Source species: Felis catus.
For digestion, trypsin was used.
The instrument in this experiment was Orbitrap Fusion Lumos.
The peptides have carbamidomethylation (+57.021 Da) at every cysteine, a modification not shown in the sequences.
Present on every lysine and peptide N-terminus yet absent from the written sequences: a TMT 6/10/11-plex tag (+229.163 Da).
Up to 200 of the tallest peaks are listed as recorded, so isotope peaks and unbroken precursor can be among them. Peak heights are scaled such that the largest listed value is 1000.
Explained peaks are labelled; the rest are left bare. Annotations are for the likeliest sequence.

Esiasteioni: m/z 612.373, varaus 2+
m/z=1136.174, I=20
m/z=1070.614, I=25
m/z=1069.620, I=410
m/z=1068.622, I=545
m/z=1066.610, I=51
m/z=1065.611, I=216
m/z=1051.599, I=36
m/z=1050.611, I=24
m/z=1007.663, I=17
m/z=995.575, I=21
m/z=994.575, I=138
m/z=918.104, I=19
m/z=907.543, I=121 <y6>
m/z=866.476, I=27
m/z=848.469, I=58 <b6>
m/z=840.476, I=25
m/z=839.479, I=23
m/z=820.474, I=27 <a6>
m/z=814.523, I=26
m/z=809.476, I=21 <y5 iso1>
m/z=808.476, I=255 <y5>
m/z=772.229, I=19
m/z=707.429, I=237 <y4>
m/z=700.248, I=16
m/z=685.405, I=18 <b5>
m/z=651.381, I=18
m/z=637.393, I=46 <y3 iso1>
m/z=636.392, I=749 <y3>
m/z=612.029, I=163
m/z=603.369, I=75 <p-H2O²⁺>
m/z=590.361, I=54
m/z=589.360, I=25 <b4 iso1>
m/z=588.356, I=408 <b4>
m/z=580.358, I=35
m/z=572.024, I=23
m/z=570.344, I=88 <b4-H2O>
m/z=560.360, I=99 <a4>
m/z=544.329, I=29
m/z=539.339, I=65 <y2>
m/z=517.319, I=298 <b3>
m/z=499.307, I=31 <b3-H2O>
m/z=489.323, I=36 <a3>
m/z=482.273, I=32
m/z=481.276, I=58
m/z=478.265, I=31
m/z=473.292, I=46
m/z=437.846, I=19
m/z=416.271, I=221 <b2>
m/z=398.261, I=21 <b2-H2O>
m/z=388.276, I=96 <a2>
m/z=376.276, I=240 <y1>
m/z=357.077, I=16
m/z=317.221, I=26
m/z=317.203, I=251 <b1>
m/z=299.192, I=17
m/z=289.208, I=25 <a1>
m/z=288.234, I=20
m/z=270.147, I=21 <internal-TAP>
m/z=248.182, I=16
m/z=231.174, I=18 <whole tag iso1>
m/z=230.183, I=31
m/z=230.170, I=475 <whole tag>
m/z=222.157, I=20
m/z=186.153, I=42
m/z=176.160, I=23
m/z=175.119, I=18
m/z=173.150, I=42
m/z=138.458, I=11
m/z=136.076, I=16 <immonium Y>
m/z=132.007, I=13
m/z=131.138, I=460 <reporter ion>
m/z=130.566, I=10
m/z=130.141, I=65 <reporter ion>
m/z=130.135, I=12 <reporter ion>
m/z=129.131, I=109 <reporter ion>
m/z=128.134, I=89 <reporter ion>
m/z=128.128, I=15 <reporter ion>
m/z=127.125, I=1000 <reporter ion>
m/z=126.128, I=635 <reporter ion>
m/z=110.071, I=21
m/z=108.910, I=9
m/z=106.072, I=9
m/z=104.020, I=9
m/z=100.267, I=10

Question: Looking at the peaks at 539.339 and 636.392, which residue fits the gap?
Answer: Gap 97.053: proline (P), residue mass 97.053.

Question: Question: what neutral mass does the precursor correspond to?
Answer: 1222.731 Da, i.e. (m/z − 1.00728) × 2.

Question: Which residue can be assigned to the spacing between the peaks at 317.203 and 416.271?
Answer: Gap: 99.068 | Match: valine (V) | Residue mass: 99.068

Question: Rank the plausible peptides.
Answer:
1) SVTAPYK (0.99)

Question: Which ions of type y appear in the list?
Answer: y1, y2, y3, y4, y5 and y6.